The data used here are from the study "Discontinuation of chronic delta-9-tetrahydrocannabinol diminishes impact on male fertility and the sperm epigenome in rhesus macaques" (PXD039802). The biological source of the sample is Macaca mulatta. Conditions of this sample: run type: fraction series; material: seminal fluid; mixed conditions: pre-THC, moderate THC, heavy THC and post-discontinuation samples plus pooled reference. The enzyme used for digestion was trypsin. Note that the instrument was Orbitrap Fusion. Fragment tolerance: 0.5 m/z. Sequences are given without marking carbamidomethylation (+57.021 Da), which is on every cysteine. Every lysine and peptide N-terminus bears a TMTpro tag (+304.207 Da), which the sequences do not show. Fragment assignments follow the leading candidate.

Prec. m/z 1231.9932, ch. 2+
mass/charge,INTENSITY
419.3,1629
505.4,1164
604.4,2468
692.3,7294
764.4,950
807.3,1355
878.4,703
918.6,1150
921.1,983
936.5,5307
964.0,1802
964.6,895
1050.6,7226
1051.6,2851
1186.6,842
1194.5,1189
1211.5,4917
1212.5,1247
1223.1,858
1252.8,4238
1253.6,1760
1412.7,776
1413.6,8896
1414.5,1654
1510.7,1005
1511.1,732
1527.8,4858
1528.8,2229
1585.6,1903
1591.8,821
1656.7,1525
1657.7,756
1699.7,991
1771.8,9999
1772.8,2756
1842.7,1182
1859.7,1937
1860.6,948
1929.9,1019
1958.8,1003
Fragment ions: 419.3 (y3), 692.3 (y6), 807.3 (y7), 936.5 (y8), 1211.5 (y10), 1413.6 (y12), 1585.6 (y14), 1699.7 (y15), 1859.7 (y16), 1958.8 (y17), 505.4 (b2), 604.4 (b3), 764.4 (b4), 878.4 (b5), 1050.6 (b7), 1252.8 (b9), 1412.7 (b10), 1527.8 (b11), 1656.7 (b12), 1771.8 (b13), 1929.9 (b15), 1194.5 (y10-NH3), 1842.7 (y16-NH3), 918.6 (b6-NH3), 1510.7 (b11-NH3), 1223.1 (parent-H2O²⁺), 1212.5 (y10+i), 1253.6 (b9+i), 1414.5 (y12+i), 1528.8 (b11+i), 1657.7 (b12+i), 1772.8 (b13+i), 1860.6 (y16+i)
Peptide matches:
- SLVCNGDSDCDEDSADEDR, 99%
Elemental formula: C87[13C]7H148N26[15N]2O45S2
Calculated mass: 2461.9770 Da
Explained intensity: 91%
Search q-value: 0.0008
Observed mass: 2461.972 Da